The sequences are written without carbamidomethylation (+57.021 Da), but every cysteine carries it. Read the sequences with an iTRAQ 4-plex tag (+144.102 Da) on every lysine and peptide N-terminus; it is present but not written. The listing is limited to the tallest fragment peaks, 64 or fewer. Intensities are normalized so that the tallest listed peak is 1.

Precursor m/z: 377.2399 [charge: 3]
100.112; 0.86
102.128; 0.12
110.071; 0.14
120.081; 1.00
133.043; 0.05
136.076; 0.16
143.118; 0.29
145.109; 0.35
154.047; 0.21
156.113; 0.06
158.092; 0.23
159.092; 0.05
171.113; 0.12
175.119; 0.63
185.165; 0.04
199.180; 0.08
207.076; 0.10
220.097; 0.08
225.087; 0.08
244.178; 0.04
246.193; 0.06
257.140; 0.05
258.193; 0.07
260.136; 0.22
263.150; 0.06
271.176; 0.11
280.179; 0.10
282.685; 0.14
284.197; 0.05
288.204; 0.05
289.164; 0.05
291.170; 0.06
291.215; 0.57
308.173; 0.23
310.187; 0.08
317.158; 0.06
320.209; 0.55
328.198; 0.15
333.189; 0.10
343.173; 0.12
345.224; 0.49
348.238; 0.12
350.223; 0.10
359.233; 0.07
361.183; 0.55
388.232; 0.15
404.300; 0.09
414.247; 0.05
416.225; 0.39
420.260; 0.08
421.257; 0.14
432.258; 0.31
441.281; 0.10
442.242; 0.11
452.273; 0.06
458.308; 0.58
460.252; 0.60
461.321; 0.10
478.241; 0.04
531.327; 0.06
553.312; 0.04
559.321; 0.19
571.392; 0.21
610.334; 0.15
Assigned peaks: 175.119 (y1); 288.204 (y2); 345.224 (y3); 458.308 (y4); 571.392 (y5); 260.136 (b1); 361.183 (b2); 460.252 (b3); 559.321 (b4); 158.092 (y1-NH3); 271.176 (y2-NH3); 328.198 (y3-NH3); 441.281 (y4-NH3); 343.173 (b2-H2O); 442.242 (b3-H2O); 333.189 (a2); 432.258 (a3); 531.327 (a4); 284.197 (internal ILG); 145.109 (cleaved tag)
Top hit: DTVVILGLR
ID confidence: 99%
Modified residues: only the fixed ones
Monoisotopic mass: 1128.6988 Da
Mass error: -0.9 ppm
Cleavages seen: 8 of 8
Order not fixed by the main ion series: none

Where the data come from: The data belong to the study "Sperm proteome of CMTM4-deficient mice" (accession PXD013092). The sample was taken from Mus musculus. Conditions of this sample: material: sperm; itraq mix: Cmtm4 knockout and wild type. Proteins were proteolysed with trypsin. Spectra were acquired on Q Exactive.